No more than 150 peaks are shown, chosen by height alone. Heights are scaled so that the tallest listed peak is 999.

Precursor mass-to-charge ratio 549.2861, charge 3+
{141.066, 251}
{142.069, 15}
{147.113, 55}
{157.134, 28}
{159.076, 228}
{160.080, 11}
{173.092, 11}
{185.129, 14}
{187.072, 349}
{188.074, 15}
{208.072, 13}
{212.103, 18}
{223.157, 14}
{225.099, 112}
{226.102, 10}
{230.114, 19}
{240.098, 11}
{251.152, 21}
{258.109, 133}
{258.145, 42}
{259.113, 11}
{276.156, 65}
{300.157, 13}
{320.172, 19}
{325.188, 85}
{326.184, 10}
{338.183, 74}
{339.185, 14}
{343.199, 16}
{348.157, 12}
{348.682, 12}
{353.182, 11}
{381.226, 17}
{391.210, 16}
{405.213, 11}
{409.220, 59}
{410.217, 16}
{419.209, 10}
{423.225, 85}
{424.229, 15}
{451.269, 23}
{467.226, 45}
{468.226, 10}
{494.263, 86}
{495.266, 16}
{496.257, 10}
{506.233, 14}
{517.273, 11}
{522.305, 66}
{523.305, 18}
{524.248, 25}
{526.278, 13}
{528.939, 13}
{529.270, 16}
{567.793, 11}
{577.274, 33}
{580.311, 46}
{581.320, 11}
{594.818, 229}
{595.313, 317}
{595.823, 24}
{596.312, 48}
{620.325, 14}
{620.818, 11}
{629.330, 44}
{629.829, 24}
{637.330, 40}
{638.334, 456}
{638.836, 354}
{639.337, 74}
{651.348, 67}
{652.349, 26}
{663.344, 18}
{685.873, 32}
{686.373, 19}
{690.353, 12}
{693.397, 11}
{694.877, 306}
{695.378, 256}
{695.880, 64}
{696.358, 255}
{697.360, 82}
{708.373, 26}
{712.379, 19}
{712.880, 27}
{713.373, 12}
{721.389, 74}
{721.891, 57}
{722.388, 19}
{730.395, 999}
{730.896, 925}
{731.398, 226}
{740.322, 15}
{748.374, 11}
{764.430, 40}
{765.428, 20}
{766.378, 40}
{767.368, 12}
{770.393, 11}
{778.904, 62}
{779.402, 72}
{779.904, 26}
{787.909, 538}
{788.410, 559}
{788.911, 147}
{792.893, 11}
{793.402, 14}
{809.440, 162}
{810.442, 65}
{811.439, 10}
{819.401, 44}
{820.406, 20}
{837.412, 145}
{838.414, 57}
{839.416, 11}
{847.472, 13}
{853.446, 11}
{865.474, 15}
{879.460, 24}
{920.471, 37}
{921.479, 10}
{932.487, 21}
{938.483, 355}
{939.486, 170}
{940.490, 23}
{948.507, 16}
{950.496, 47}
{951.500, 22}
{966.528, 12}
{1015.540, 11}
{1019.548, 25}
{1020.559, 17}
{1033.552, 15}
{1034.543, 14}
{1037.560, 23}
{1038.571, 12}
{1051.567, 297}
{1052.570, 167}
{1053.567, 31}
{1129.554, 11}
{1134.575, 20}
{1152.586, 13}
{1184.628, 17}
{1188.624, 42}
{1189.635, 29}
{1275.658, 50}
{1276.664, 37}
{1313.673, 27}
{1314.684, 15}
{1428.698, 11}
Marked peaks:
y13^2: 730.395
y13^2 iso1: 730.896
y14^2 iso1: 788.410
y14^2: 787.909
y11^2: 638.334
y8: 938.483
y11^2 iso1: 638.836
b2: 187.072
y5: 595.313
y12^2: 694.877
y9: 1051.567
y12^2 iso1: 695.378
y6: 696.358
y10^2: 594.818
a2: 159.076
y13^2 iso2: 731.398
y8 iso1: 939.486
y9 iso1: 1052.570
y7: 809.440
y14^2 iso2: 788.911
b8: 837.412
b3: 258.109
SH internal: 225.099
y4: 494.263
y3: 423.225
y6 iso1: 697.360
LSH internal: 338.183
y11^2 iso2: 639.337
y13-H2O^2: 721.389
y14-NH3^2: 779.402
y2: 276.156
y7 iso1: 810.442
y12^2 iso2: 695.880
y14-H2O^2: 778.904
ALSH internal: 409.220
b8 iso1: 838.414
y13-H2O^2 iso1: 721.891
y1: 147.113
y11: 1275.658
y5 iso1: 596.312
b9: 950.496
SHIE internal: 467.226
y11-H2O^2: 629.330
b8-H2O: 819.401
y2-H2O: 258.145
y10: 1188.624
y8-H2O: 920.471
y11 iso1: 1276.664
b6-H2O: 577.274
y12-H2O^2: 685.873
y9 iso2: 1053.567
y10 iso1: 1189.635
AL-CO internal: 157.134
y14-NH3^2 iso1: 779.904
b7: 708.373
y11-H2O^2 iso1: 629.829
y8 iso2: 940.490
LSHI internal: 451.269
b9 iso1: 951.500
b9-H2O: 932.487
HI internal: 251.152
b8-H2O iso1: 820.406
b11-H2O: 1134.575
a3: 230.114
y13-H2O^2 iso2: 722.388
LSH-H2O internal: 320.172
y12-H2O^2 iso1: 686.373
y4 iso1: 495.266
y3 iso1: 424.229
b2 iso1: 188.074
y9-H2O: 1033.552
AL internal: 185.129
LSH internal iso1: 339.185
y9-NH3: 1034.543
HI-CO internal: 223.157
DAL internal: 300.157
b10^2: 526.278
b11: 1152.586
b7-H2O: 690.353
y6^2: 348.682
AFE internal: 348.157
b3-H2O: 240.098
b4-H2O: 353.182
a2 iso1: 160.080
TA internal: 173.092
b3 iso1: 259.113
b8 iso2: 839.416
b11-H2O^2: 567.793
b10-H2O^2: 517.273
y3-H2O: 405.213
SHIE internal iso1: 468.226
y7 iso2: 811.439
y8-H2O iso1: 921.479
b8^2: 419.209
SH internal iso1: 226.102
ID: ADALSHIEITTAFEK (high)
Mods: none; Elemental formula: C73H116N18O25; Calculated mass: 1644.8359 Da; Precursor error: +0.3 ppm; Explained intensity: 88%; Bonds covered: 14 of 14; Source protein: 3-hydroxybutyryl-CoA dehydrogenase (fadB21, A0A0D8FYK9); Neutral mass: 1644.836 Da

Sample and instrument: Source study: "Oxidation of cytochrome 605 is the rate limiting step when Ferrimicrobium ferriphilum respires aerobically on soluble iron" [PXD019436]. Organism of origin: Ferrimicrobium acidiphilum DSM 19497. The sample: strain: DSM 19497; material: cells. Peptides were generated by digestion with trypsin. Spectra were acquired by HCD fragmentation; the instrument was Orbitrap Fusion.